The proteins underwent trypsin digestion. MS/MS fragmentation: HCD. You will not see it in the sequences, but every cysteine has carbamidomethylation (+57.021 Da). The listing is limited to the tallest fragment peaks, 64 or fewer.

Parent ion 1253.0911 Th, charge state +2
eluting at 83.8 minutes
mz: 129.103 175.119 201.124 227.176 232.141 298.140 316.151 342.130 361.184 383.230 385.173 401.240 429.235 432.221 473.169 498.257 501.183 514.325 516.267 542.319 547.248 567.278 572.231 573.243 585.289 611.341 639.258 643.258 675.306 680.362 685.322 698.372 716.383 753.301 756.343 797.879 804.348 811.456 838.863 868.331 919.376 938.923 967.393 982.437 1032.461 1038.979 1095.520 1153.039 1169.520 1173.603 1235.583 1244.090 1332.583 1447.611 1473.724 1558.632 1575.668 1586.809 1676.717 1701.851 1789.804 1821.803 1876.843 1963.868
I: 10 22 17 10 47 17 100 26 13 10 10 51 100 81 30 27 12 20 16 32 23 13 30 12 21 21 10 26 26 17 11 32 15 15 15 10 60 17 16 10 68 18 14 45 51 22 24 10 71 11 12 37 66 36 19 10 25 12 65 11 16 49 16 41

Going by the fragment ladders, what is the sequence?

Precursor (2+) at m/z 1253.0911: neutral mass 2504.168 Da.

y series, read from the C-terminus, starting from water plus a proton (19.018):
y1 175.119: +156.101 = R
y2 232.141: +57.022 = G
y3 361.184: +129.043 = E
y4 432.221: +71.037 = A
y5 547.248: +115.027 = D
y6 675.306: +128.058 = Q
y7 804.348: +129.042 = E
y8 919.376: +115.028 = D
y9 1032.461: +113.085 = L/I
y10 1169.520: +137.059 = H
y11 1332.583: +163.063 = Y
y12 1447.611: +115.028 = D
y13 1575.668: +128.057 = Q
y14 1676.717: +101.049 = T
y15 1789.804: +113.087 = L/I
y16 1876.843: +87.039 = S
y17 1963.868: +87.025 = S
Spacing between the final y ion and MH+: 541.31 = residues not identified by this step

From the N-terminus, the b series, with one proton (1.007) as its origin:
b2 201.124: +200.117 = possibly L/I + S, or T + V
b3 316.151: +115.027 = D
b4 429.235: +113.084 = L/I
b5 542.319: +113.084 = L/I
b7 716.383: +174.064 = a gap consistent with S + S
b(n) 1173.603: +457.220 = residues not identified by this step
b(n) 1473.724: +300.121 = possibly H + Y, or N + W
b(n) 1586.809: +113.085 = L/I

So far the sequence reads <gap 200.117>DLLSSLTQDYHLDEQDAEGR, with masses in place of the unread parts. Any L could be I.

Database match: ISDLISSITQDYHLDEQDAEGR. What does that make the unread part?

IS accounts for the 200.117 gap (calc. 200.116).
Its calculated mass is 2504.167 Da, and the precursor gives 2504.168.

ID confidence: high
Assigned peaks:
- y1, 175.119
- y2, 232.141
- y3, 361.184
- y4, 432.221
- y5, 547.248
- y6, 675.306
- y7, 804.348
- y8, 919.376
- y9, 1032.461
- y10, 1169.520
- y11, 1332.583
- y12, 1447.611
- y13, 1575.668
- y14, 1676.717
- y14++, 838.863
- y15, 1789.804
- y16, 1876.843
- y16++, 938.923
- y17, 1963.868
- y17++, 982.437
- y18++, 1038.979
- y19++, 1095.520
- y20++, 1153.039
- b2, 201.124
- b3, 316.151
- b4, 429.235
- b5, 542.319
- b7, 716.383
- b11, 1173.603
- b13, 1473.724
- b14, 1586.809
- y13-NH3, 1558.632
- b3-H2O, 298.140
- b6-H2O, 611.341
- b7-H2O, 698.372
- b8-H2O, 811.456
- a4, 401.240
- a5, 514.325
- parent-H2O++, 1244.090
- internal LI, 227.176